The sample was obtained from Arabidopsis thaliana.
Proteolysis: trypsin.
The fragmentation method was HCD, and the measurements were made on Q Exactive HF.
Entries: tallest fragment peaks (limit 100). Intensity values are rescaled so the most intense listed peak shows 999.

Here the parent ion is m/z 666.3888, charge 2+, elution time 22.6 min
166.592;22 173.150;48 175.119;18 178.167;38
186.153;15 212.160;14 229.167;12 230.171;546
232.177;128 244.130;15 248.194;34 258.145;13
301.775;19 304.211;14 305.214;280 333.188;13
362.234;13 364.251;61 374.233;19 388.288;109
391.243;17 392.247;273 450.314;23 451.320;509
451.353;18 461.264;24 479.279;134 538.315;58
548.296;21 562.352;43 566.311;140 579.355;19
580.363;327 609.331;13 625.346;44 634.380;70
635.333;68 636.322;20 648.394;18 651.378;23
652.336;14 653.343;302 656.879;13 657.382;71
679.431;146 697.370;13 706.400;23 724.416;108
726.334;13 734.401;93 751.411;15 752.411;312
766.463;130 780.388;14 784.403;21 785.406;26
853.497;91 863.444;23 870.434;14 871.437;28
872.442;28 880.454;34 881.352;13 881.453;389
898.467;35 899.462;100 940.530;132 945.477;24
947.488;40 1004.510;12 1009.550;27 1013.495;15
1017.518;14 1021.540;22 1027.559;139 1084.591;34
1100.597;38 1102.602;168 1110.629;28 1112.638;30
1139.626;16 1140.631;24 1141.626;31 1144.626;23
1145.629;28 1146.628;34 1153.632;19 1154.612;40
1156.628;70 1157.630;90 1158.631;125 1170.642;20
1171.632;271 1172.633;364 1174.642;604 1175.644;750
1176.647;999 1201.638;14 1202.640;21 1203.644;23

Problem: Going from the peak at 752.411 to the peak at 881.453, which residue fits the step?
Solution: The gap comes to 129.042. The residue that fits is glutamate (E), residue mass 129.043.

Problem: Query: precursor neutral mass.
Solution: 1330.763 Da, the result of (m/z minus 1.00728) times 2.

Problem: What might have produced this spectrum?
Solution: (tmtpro)-SSSSVEK(tmtpro)
P(correct): 0.99

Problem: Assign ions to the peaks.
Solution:
whole tag	305.214
a1	364.251
b1	392.247
y1	451.320
b2-H2O	461.264
b2	479.279
a3	538.315
b3-H2O	548.296
y2-H2O	562.352
b3	566.311
y2	580.363
a4	625.346
b4-H2O	635.333
b4	653.343
precursor-H2O++	657.382
y3	679.431
a5	724.416
b5-H2O	734.401
b5	752.411
y4	766.463
y5	853.497
b6-H2O	863.444
b6	881.453
y6	940.530

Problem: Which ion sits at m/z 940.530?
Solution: m/z 940.530 is assigned as y6, that is, the last 6 residues (SSSVEK), charge 1+.

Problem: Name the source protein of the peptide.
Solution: Actin-7 (ACT7, P53492), residues 234 to 240.